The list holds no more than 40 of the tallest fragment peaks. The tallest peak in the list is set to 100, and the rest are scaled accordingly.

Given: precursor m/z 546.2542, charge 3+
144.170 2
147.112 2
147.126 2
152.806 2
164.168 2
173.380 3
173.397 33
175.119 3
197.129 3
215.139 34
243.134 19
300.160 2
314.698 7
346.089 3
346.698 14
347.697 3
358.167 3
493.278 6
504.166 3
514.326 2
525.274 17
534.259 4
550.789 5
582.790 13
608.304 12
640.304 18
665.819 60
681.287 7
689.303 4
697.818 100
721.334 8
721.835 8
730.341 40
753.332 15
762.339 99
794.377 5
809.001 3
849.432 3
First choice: IEDDDLEDLRTM(+15.99)R, 99%
Modified residues: oxidation on M12
Elemental formula: C65H109N19O28S
Mass error: -0.1 ppm
Bond coverage: 7 of 12
Precursor neutral mass: 1635.741 Da
Residues whose order the peaks leave open: L6-D8, L9-M12
Matched peaks:
y1: 175.119
y5(2+): 346.698
y8(2+): 525.274
y9(2+): 582.790
y10(2+): 640.304
y11(2+): 697.818
y12(2+): 762.339
b2: 243.134
b3: 358.167
y5-CH4SO(2+): 314.698
y8-CH4SO(2+): 493.278
y9-CH4SO(2+): 550.789
y10-CH4SO(2+): 608.304
y11-CH4SO(2+): 665.819
y11-NH3(2+): 689.303
y12-CH4SO(2+): 730.341
y12-H2O(2+): 753.332
a2: 215.139
int(DDD): 346.089

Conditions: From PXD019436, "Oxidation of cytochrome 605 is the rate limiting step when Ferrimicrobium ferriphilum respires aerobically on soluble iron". The sample derives from Ferrimicrobium acidiphilum DSM 19497. Sample conditions: run type: fraction series; strain: DSM 19497; material: cells; fraction: basic reverse phase fraction 02. Protein cleavage by trypsin. The instrument in this experiment was Orbitrap Fusion; ions were fragmented by HCD.